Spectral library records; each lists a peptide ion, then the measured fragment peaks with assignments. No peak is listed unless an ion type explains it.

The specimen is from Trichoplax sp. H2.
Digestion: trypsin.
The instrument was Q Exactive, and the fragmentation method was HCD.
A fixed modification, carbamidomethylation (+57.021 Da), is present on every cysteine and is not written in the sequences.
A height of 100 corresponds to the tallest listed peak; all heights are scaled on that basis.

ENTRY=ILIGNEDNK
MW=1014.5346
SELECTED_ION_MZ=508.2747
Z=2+
mass/charge  INTENSITY %  Annotation
84.045  1  immonium E-H2O
84.081  8  immonium K-NH3
86.097  100  immonium L/I
129.102  9  y1-H2O
130.086  3  y1-NH3
143.118  1  int(IG-CO)
147.113  3  y1
171.112  1  int(IG)
172.071  1  int(GN)
199.180  57  a2
227.175  29  b2
261.155  10  y2
376.182  4  y3
395.188  2  y7 2+
619.271  3  y5
676.288  19  y6
789.373  24  y7
902.448  3  y8
Certainty: confident, 99%

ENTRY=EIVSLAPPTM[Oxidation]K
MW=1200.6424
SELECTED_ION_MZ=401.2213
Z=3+
mass/charge  INTENSITY %  Annotation
70.066  49  immonium P
72.081  30  immonium V
74.061  2  y1 2+
84.045  2  immonium E-H2O
84.081  7  immonium K-NH3
86.097  100  immonium L/I
129.102  9  y1-H2O
130.086  4  y1-NH3
147.113  9  y1
169.096  3  int(AP)
173.128  7  int(SL-CO)
187.107  2  int(VS)
201.123  6  int(SL)
215.138  4  a2
263.156  2  y5-CH4SO 2+
294.148  2  y2
295.154  9  y5 2+
342.201  2  b3
411.222  3  b4-H2O
428.250  5  y4-CH4SO
429.232  2  b4
492.248  7  y4
525.301  4  y5-CH4SO
589.299  3  y5
Certainty: confident, 99%

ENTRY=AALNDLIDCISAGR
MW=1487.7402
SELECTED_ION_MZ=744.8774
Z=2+
mass/charge  INTENSITY %  Annotation
115.086  11  a2
175.118  12  y1
232.140  10  y2
343.161  75  int(LND)
390.209  40  y4
468.206  12  b5-NH3
485.238  14  b5
663.320  56  y6
778.350  100  y7
891.434  84  y8
1004.524  18  y9
1119.544  33  y10
1233.579  36  y11
Certainty: confident, 99%

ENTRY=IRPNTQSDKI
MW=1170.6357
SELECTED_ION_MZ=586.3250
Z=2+
mass/charge  INTENSITY %  Annotation
84.045  8  immonium Q-NH3
84.081  100  immonium K-NH3
86.097  78  immonium L/I
243.169  6  y2-NH3
253.166  95  b2-NH3
260.197  36  y2
270.192  55  b2
313.150  6  int(PNT)
441.208  8  int(PNTQ)
462.251  7  y4
529.785  31  y9 2+
577.319  20  p-H2O 2+
582.339  7  b5
710.396  33  b6
797.421  23  b7
902.450  8  y8
912.452  66  b8
1040.539  8  b9
Certainty: confident, 99%

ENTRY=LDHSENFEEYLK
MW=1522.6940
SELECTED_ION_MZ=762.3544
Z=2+
mass/charge  INTENSITY %  Annotation
110.072  100  immonium H
120.081  17  immonium F
129.102  62  y1-H2O
130.086  42  y1-NH3
136.076  90  immonium Y
147.113  66  y1
201.124  7  a2
225.098  17  int(HS)
229.118  6  b2
242.186  9  y2-H2O
253.093  24  int(DH)
259.093  6  int(EE)
260.196  50  y2
348.165  29  b3-H2O
366.175  38  b3
423.259  22  y3
552.301  17  y4
639.294  28  y10-H2O 2+
648.301  53  y10 2+
648.799  59  y10 2+ 13C
696.295  6  b6
696.806  6  y11-H2O 2+
705.810  24  y11 2+
753.354  24  p-H2O 2+
753.846  34  p-NH3 2+
942.458  8  y7
1071.481  6  y8
1101.431  18  b9
1158.529  41  y9
1264.489  6  b10
1377.605  7  b11
Certainty: confident, 99%